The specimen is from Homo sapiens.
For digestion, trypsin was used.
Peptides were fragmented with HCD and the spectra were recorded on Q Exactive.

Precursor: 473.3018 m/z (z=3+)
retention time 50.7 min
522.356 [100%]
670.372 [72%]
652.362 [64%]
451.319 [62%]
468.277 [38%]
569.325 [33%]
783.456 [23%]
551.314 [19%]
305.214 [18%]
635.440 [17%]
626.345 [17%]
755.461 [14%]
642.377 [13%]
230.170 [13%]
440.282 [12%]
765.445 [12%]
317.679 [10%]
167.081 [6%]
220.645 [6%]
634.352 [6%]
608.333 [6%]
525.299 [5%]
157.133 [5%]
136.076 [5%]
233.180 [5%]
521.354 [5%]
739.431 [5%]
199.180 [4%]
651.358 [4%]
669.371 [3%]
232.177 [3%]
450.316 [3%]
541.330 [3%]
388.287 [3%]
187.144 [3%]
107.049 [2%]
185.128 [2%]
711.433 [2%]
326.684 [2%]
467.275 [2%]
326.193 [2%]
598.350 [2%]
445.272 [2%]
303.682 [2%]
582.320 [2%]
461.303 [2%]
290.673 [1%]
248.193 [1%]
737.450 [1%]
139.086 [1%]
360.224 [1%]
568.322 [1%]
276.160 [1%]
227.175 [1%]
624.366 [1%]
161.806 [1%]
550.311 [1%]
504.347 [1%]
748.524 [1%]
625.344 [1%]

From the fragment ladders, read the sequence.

For the precursor at m/z 473.3018 in charge state 3+, the neutral mass is 1416.884 Da.

The y-ion series, read from the C-terminus, with a start of 19.018 (water plus a proton):
y1 451.319: +432.301 = K(+304.21)
y2 522.356: +71.037 = A
y3 635.440: +113.084 = L/I
y4 748.524: +113.084 = L/I
Remaining mass between the last y ion and MH+: 669.37 = a gap, not read here

b ions read from the N-terminal end; the starting point is a proton (1.007):
b1 468.277: +467.270 = Y with the terminal +304.21
b2 569.325: +101.048 = T
b3 670.372: +101.047 = T
b4 783.456: +113.084 = L/I
The gap from the last b ion to the whole peptide (MH+, less water) is 616.42, which corresponds to a gap, not read here

Calculated mass 1416.884 Da; matched peptide [+304.2071]-YTTLIAK[+304.2071]. These steps cannot tell L from I.

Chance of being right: 99%
Peak assignments: 136.076 (immonium Y), 157.133 (internal IA-CO), 185.128 (internal IA), 199.180 (internal LI-CO), 227.175 (internal LI), 305.214 (whole tag), 440.282 (a1), 451.319 (y1), 468.277 (b1), 504.347 (y2-H2O), 522.356 (y2), 541.330 (a2), 551.314 (b2-H2O), 569.325 (b2), 635.440 (y3), 642.377 (a3), 652.362 (b3-H2O), 670.372 (b3), 748.524 (y4), 755.461 (a4), 765.445 (b4-H2O), 783.456 (b4)